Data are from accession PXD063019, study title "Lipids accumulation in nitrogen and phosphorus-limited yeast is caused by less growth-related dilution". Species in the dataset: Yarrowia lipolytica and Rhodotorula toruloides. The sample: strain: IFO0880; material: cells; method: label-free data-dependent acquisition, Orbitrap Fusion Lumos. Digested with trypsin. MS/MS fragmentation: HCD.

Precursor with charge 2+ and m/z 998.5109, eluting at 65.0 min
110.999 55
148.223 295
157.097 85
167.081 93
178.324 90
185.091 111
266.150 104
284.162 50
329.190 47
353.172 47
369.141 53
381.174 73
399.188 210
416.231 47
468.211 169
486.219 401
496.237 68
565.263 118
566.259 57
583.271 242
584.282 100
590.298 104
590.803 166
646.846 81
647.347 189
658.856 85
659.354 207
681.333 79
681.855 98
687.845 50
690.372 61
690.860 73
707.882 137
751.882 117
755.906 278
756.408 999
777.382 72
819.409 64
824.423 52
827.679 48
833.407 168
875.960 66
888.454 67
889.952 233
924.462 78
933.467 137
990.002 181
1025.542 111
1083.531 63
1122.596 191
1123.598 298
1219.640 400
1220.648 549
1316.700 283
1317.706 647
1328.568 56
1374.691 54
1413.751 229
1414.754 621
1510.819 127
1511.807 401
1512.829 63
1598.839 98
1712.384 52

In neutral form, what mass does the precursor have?
Multiplying (m/z − 1.00728) by 2 gives a neutral mass of 1995.007 Da.

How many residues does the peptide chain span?
Its length is 19 residues.

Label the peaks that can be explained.
1025.542 [y9], 1122.596 [y10], 1219.640 [y11], 1316.700 [y12], 658.856 [y12 2+], 1413.751 [y13], 1510.819 [y14], 755.906 [y14 2+], 185.091 [b2], 284.162 [b3], 399.188 [b4], 486.219 [b5], 583.271 [b6], 777.382 [b8], 167.081 [b2-H2O], 266.150 [b3-H2O], 381.174 [b4-H2O], 468.211 [b5-H2O], 565.263 [b6-H2O], 924.462 [b18-NH3 2+], 157.097 [a2], 990.002 [p-NH3 2+], 1220.648 [y11 M+1]

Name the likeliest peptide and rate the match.
PSVDSPPPPPPPHAQYLSL
Certainty: very high, 99%

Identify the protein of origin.
FGENESH: predicted gene_16.144 protein (FGENESH: predicted gene_16.144, A0A0K3CRC9, Rhodotorula toruloides), residues 2 to 20.

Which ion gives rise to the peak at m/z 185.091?
The ion b2 accounts for m/z 185.091: the first 2 residues (PS), charge 1+.